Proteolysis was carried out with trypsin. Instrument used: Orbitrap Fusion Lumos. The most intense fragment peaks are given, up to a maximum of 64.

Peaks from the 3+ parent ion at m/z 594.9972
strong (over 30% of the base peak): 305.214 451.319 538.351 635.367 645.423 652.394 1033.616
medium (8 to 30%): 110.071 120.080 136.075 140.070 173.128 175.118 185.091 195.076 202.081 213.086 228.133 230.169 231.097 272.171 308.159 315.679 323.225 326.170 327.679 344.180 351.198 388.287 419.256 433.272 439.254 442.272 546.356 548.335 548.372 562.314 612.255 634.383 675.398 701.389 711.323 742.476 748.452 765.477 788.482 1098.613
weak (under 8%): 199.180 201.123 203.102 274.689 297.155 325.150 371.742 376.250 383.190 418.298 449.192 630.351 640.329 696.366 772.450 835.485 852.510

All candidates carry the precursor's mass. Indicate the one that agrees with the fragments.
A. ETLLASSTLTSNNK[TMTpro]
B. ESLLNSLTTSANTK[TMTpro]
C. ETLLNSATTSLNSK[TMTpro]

C; ETLLNSATTSLNSK[TMTpro]. b and y ions matched: 3 for A, 1 for B and 7 for C.

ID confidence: near certain
Peak annotations:
y1	451.319
y2	538.351
y3	652.394
y4	765.477
y5	852.510
b2	231.097
b3	344.180
y3-H2O	634.383
y3-NH3	635.367
y4-NH3	748.452
y5-NH3	835.485
b2-H2O	213.086
b3-H2O	326.170
b4-H2O	439.254
b6-H2O	640.329
a2	203.102
cleaved tag	305.214